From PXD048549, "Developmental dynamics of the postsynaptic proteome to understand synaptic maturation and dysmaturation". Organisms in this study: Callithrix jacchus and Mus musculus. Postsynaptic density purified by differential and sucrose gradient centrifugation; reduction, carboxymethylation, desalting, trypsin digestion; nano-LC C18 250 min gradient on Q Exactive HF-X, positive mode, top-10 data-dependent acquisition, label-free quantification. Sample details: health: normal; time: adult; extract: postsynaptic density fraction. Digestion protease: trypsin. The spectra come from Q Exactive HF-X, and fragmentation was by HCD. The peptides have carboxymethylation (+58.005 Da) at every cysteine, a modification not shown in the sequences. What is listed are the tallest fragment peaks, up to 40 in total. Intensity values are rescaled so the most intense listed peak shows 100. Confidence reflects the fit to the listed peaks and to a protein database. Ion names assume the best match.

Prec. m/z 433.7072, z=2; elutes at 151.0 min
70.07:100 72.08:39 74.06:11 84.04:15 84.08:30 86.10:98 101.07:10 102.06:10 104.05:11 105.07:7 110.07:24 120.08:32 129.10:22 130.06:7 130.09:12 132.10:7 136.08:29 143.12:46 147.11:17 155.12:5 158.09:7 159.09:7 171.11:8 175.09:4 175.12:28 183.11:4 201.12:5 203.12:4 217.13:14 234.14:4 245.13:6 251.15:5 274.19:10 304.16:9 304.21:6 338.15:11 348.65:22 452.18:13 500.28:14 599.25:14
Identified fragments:
mz,ion
147.11,y1
234.14,y2
452.18,y4
599.25,y5
348.65,y6++
171.11,b2
129.10,y1-H2O
130.09,y1-NH3
143.12,a2
217.13,int(PF-CO)
245.13,int(PF)
70.07,P immonium
84.08,K-NH3 immonium
86.10,L/I immonium
120.08,F immonium
First choice: GLPFGCSK (almost certain, 99%)
Mass error: -0.6 ppm; Share of listed intensity explained: 60%; Cleavages seen: 5 of 7; Neutral mass: 865.400 Da; Stretches of unproven order: G1-L2, G5-C6